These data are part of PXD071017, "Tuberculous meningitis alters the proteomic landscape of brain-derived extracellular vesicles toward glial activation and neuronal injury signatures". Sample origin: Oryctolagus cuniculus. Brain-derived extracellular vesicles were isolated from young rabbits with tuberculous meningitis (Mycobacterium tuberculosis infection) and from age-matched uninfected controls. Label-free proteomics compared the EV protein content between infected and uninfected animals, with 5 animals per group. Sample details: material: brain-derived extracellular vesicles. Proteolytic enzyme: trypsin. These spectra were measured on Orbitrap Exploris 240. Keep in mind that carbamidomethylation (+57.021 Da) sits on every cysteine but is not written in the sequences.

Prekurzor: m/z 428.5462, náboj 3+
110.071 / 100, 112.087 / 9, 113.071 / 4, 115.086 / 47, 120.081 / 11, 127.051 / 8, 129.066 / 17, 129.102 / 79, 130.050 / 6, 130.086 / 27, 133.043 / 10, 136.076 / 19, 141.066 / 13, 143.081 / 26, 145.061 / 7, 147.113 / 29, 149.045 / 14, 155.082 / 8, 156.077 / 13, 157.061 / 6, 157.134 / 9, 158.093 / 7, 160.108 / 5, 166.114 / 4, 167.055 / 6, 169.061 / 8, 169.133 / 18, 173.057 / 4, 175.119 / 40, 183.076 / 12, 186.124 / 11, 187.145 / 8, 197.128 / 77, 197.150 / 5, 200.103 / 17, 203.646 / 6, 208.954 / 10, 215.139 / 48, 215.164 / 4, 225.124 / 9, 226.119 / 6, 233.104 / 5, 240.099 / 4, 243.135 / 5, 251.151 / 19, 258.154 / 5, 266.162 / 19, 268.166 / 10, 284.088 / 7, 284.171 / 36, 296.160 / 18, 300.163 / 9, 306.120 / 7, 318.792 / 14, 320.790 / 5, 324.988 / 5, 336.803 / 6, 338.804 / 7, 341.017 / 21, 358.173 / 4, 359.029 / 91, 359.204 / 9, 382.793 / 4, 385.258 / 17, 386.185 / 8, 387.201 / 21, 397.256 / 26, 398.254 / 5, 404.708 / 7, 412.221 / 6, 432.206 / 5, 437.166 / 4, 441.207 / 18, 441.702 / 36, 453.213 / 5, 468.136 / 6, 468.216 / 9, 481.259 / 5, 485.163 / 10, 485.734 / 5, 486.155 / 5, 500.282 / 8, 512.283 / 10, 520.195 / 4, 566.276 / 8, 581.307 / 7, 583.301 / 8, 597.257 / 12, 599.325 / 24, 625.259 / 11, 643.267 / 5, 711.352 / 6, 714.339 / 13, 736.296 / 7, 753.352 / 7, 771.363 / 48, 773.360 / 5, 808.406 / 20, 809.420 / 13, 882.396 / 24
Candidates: {"ELAAQGDSDLHK": 0.99}
Formula: C53H86N16O21
Backbone bonds with an ion: 9 of 11
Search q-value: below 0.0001
Protein's organism: Oryctolagus cuniculus
Measured neutral mass: 1282.617 Da
Peak annotations: 110.071 = Imm-H, 129.102 = y1-H2O, 771.363 = y7, 215.139 = a2, 441.702 = y8-NH3++, 284.171 = y2, 147.113 = y1, 130.086 = y1-NH3, 397.256 = y3, 882.396 = y8-NH3, 266.162 = y2-H2O, 296.160 = b3-H2O, 441.207 = y8-H2O++, 714.339 = y6, 512.283 = y4, 225.124 = b2-H2O, 300.163 = y5++, 386.185 = y7++, 753.352 = y7-H2O, 581.307 = y5-H2O, 243.135 = b2, 453.213 = internal SDLH, 485.734 = y9++